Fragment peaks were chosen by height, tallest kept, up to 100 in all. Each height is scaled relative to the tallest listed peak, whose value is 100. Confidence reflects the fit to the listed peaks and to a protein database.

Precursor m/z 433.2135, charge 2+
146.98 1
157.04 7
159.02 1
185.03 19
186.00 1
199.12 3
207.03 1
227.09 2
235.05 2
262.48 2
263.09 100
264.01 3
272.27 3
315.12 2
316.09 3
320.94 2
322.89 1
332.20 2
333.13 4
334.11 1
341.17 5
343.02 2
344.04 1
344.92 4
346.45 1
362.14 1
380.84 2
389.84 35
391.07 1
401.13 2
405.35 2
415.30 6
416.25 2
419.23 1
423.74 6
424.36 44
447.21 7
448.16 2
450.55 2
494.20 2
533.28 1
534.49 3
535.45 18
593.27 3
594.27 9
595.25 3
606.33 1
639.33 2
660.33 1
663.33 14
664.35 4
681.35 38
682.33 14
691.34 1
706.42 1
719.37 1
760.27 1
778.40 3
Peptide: SPSFNWK
Chance of being right: 0.99
Also possible: none in contention
Formula: C41H56N10O11
Calculated monoisotopic mass: 864.4130 Da
Explained intensity: 50%
Bond coverage: 5 of 6
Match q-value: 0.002
Protein match: Isocitrate lyase (HNR31_001611, A0A7W0BYS1)
Protein positions: 311-317
Species: Thermaerobacillus caldiproteolyticus
Specificity: one end was not made by the enzyme
Identified fragments: y2 = 333.13, y3 = 447.21, y4 = 594.27, y5 = 681.35, y5++ = 341.17, y6 = 778.40, y6++ = 389.84, b2 = 185.03, y2-NH3 = 316.09, y5-H2O = 663.33, a2 = 157.04, parent-H2O++ = 424.36, y3 iso1 = 448.16, y4 iso1 = 595.25, y5 iso1 = 682.33

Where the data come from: The analysed material came from Thermaerobacillus caldiproteolyticus. The sample: strain: 1A02591; material: culture supernatant (secretome); medium: casein medium (0.3% casein, 0.2% yeast extract, artificial seawater, pH 7.5); time: 12 h growth at 55°C; extract: TCA/acetone precipitated proteins, trypsin digest; genome: JAEILW000000000. enzyme=trypsin. The instrument in this experiment was LTQ Orbitrap Elite; ions were fragmented by CID. Fragment tolerance: 0.5 m/z.